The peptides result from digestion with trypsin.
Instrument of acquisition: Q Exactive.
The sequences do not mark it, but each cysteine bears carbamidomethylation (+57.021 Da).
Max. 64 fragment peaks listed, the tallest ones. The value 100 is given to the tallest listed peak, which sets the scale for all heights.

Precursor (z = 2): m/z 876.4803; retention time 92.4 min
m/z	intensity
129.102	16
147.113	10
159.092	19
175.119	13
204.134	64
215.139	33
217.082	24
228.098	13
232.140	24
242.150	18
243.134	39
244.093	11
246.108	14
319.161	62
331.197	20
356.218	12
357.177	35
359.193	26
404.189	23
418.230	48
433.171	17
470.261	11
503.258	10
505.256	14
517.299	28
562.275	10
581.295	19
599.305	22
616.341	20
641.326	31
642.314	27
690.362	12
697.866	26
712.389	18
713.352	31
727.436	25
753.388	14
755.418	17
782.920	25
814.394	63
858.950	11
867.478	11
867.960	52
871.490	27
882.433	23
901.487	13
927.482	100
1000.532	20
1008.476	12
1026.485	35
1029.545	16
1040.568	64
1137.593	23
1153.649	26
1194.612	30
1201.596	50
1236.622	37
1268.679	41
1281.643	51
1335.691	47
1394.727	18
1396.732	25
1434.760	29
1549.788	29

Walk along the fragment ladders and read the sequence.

The precursor ion (m/z 876.4803, charge 2+) has a neutral mass of 1750.946 Da.

y fragments, read from the C-terminus, starting with one water and one proton (19.018):
y1 175.119: +156.101 = R
y(n) 505.256: +330.137 = an open gap
y(n) 642.314: +137.058 = H
y(n) 713.352: +71.038 = A
y(n) 814.394: +101.042 = T
y(n) 927.482: +113.088 = L/I
y(n) 1040.568: +113.086 = L/I
y(n) 1153.649: +113.081 = L/I
y(n) 1268.679: +115.030 = D
y(n) 1396.732: +128.053 = Q
Final y -> MH+: 355.22 = an open gap

b series, reading in from the N-terminus, initial value a proton (1.007):
b2 243.134: +242.127 = possibly E + L/I, or K + N
b3 356.218: +113.084 = L/I
b5 599.305: +243.087 = possibly D + Q, or E + N, or G + W
b6 712.389: +113.084 = L/I

The steps fix [gap 242.127]LQDLLLTAH[gap 330.137]R, where a mass stands for residues that they leave open. Read L as L or I.

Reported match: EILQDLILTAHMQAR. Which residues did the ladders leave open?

EI weighs 242.127, for the gap of 242.127.
MQA weighs 330.136, for the gap of 330.137.
Calculated mass 1750.940 Da; observed 1750.946 Da.

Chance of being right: 99%
Ion assignments: y8 (927.482), y9 (1040.568), y7 (814.394), p-NH3++ (867.960), y11 (1268.679), b2 (243.134), int(LQD) (357.177), a2 (215.139), y6 (713.352), y5 (642.314), y10 (1153.649), y12 (1396.732), b5 (599.305), b5-H2O (581.295), b6 (712.389), y13++ (755.418), y4 (505.256), y1 (175.119), b3 (356.218), y12-NH3++ (690.362), int(ILQD) (470.261), p-H2O++ (867.478)